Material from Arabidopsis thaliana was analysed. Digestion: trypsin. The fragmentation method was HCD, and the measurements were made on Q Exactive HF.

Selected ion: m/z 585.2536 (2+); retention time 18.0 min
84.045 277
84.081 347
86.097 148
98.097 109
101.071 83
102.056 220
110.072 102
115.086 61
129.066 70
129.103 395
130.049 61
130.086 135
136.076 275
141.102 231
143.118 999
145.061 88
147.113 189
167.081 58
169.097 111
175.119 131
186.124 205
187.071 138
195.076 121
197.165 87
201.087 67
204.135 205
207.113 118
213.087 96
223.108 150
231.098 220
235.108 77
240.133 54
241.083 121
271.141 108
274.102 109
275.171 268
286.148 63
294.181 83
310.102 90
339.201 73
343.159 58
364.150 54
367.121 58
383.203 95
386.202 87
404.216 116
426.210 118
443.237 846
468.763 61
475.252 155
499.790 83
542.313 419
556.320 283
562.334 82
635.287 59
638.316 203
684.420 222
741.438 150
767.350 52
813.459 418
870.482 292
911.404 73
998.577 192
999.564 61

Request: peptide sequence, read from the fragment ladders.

The precursor m/z of 585.2536 at charge 2+ translates to a neutral mass of 1168.493 Da.

y ladder as read from the C-terminus, with water plus a proton (19.018) as the base:
y1 147.113: +128.095 = K
y2 204.135: +57.022 = G
y3 275.171: +71.036 = A
y4 404.216: +129.045 = E
y5 475.252: +71.036 = A
y6 638.316: +163.064 = Y
y? 911.404: +273.088 = a gap, not read here
MH+ minus the last y ion: 258.10 = a gap consistent with E + E

What the steps support is [gap 258.10][gap 273.088]YAEAGK; they leave the rest open.

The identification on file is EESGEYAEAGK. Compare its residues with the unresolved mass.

EE weighs 258.085, for the gap of 258.10.
SGE weighs 273.096, for the gap of 273.088.
Total: 1168.488 Da calculated, 1168.493 Da from the precursor.

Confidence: almost certain
Assigned peaks: 84.05 = imm. E-H2O, 84.08 = imm. K-NH3, 102.06 = a1, 129.10 = y1-H2O, 130.09 = y1-NH3, 136.08 = imm. Y, 147.11 = y1, 186.12 = y2-H2O, 204.14 = y2, 231.10 = a2, 241.08 = b2-H2O, 274.10 = internal ESG, 275.17 = y3, 364.15 = internal EYA, 386.20 = y4-H2O, 404.22 = y4, 475.25 = y5, 638.32 = y6, 911.40 = y9